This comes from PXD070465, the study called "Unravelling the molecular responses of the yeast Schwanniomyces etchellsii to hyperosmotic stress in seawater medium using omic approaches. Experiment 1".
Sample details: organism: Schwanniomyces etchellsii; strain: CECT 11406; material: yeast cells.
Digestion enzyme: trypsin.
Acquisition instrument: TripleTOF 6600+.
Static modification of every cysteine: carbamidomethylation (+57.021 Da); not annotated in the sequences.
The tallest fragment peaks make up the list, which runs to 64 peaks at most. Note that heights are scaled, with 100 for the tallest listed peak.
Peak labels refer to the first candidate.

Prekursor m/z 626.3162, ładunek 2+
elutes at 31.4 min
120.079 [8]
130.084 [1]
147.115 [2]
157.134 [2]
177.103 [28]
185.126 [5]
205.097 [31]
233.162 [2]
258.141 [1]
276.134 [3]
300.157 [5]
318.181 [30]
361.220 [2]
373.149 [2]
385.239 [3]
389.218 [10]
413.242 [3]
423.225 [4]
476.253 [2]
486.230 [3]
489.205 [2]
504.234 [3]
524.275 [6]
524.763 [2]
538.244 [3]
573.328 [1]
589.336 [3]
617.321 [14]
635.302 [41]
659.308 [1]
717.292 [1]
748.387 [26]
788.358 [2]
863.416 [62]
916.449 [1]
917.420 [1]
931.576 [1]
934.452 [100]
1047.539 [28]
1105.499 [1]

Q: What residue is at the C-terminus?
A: Lysine, symbol K.

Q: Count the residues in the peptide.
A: 11 residues long.

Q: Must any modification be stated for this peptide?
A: Negative.

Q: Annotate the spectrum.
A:
ion	m/z
y1 +K	147.115
y3 +FE	423.225
y4 +D	538.244
y5 +P	635.302
y6 +L	748.387
y7 +D	863.416
y8 +A	934.452
y9 +L	1047.539
y9^2	524.275
b2 +GF	205.097
b3 +L	318.181
b4 +A	389.218
b6 +DL	617.321
b10	1105.499
y1-NH3	130.084
y2-H2O	258.141
y8-H2O	916.449
y8-NH3	917.420
b5-H2O	486.230
a2	177.103
a4	361.220
a6	589.336
int LA-CO	157.134
int LA	185.126
int LAD	300.157
int LADL	413.242
imm. F	120.079

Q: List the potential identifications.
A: GFLADLPDFEK
Estimated confidence: 99%